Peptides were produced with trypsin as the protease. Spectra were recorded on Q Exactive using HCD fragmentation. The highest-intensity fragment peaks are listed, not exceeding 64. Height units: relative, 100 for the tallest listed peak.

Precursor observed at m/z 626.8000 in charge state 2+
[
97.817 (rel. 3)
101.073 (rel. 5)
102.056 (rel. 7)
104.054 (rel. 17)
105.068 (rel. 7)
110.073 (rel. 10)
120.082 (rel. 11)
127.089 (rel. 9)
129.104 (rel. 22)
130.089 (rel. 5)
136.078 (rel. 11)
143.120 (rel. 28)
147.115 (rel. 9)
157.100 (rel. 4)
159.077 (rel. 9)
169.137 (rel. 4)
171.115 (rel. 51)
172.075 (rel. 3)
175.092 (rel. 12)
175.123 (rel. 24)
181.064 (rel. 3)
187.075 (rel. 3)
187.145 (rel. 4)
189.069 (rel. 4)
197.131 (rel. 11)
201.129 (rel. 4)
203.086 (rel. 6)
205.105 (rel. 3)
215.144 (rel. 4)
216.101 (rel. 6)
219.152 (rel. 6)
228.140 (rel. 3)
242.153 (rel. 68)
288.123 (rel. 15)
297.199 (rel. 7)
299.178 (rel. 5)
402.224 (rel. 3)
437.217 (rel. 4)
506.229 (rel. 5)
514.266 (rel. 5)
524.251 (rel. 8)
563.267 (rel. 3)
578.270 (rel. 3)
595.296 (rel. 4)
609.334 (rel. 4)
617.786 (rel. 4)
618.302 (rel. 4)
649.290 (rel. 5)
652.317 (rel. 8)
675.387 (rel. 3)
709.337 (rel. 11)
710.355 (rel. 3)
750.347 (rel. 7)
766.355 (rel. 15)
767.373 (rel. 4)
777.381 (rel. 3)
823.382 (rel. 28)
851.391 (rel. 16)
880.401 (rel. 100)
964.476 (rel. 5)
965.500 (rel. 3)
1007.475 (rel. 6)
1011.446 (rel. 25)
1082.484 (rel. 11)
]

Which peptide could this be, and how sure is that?
GLAMGGGGGASFDR, very high, 99%

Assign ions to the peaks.
104.054 imm(M) | 120.082 imm(F) | 143.120 a2 | 159.077 internal-AS | 171.115 b2 | 172.075 internal-GGG | 175.092 internal-AM-28 | 175.123 y1 | 203.086 internal-AM | 216.101 internal-GAS | 242.153 b3 | 437.217 y3 | 506.229 y11^2 | 524.251 y4 | 578.270 y5-17 | 595.296 y5 | 652.317 y6 | 709.337 y7 | 766.355 y8 | 823.382 y9 | 880.401 y10 | 1011.446 y11 | 1082.484 y12